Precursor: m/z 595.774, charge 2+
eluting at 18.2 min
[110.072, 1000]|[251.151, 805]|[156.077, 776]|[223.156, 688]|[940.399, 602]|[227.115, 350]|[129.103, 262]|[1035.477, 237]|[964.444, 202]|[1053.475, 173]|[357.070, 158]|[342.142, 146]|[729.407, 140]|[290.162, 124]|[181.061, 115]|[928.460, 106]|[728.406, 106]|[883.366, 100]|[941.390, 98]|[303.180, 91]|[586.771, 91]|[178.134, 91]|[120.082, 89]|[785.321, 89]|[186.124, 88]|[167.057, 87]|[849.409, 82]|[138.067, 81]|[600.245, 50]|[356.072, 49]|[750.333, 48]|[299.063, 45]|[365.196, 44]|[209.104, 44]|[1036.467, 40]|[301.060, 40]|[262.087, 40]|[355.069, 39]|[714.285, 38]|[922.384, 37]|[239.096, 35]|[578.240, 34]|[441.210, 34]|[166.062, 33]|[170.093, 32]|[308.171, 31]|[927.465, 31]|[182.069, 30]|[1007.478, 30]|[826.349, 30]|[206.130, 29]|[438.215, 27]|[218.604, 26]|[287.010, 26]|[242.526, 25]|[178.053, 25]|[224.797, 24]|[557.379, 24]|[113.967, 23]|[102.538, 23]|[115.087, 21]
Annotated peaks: 156.08: y1 +H; 227.12: y2 +A; 342.14: y3 +D; 441.21: y4 +V; 826.35: y7 +PC[Carbamidomethyl]Q; 883.37: y8 +G; 940.40: y9 +G; 1053.48: y10 +L; 251.15: b2 +HL; 308.17: b3 +G; 365.20: b4 +G; 750.33: b7 +PC[Carbamidomethyl]Q; 849.41: b8 +V; 964.44: b9 +D; 1035.48: b10 +A; 138.07: y1-H2O; 209.10: y2-H2O; 922.38: y9-H2O; 1036.47: y10-NH3; 290.16: b3-H2O; 223.16: a2; 1007.48: a10; 586.77: parent-H2O(2+); 600.25: internal PC[Carbamidomethyl]QVD; 110.07: imm H
Candidates: {"HLGGPC[Carbamidomethyl]QVDAH": 0.99}
Molecular formula: C49H75N17O16S | Cleavages seen: 8 of 10 | Protein match: Progranulin (GRN, P28799) | Position in protein: 56-66 | Measured neutral mass: 1189.533 Da

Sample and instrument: organism=Homo sapiens. The sample: strain: HUVEC; material: endothelial cell lysate immunoprecipitate; treatment: VEGF; time: 10 min; extract: control IP (mouse IgG); method: nanoLC-MS/MS Q Exactive, label-free DDA. MS2 fragmentation method: HCD.